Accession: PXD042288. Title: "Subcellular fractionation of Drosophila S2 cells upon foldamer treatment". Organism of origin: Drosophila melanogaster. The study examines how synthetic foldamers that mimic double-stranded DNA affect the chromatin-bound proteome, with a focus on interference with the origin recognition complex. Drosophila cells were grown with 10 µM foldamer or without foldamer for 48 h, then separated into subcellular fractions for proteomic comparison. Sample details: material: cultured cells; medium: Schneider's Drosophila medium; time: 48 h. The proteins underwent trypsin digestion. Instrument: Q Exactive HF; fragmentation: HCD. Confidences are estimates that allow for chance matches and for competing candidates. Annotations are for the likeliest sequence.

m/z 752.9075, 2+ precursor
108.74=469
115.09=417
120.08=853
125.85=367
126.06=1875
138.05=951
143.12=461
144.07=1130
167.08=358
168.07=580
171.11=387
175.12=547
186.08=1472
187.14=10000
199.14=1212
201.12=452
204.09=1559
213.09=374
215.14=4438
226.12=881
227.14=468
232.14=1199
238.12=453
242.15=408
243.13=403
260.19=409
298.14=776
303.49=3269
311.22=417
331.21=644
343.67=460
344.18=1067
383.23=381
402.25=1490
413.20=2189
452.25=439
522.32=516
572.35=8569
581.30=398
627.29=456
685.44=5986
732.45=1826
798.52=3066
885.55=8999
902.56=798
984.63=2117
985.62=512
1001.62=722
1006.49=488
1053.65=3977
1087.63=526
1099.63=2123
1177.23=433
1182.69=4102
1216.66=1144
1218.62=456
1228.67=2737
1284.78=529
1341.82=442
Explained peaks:
175.12	y(1)
685.44	y(6)
798.52	y(7)
885.55	y(8)
144.07	b(1)
Best match: (ac)-TM(ox)ITDSLAVVLQR (fairly high, 90%)
Modifications: acetylation on the N-terminus and oxidation on M2
Formula: C64H113N17O22S
Mass error: +2.5 ppm
Share of listed intensity explained: 21%
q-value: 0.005
From protein: Beta-galactosidase (lacZ, P00722)
Location: 2-14
Protein's organism: Escherichia coli
Observed mass: 1503.800 Da
Order not shown by the fragments: M2-D5, A8-Q12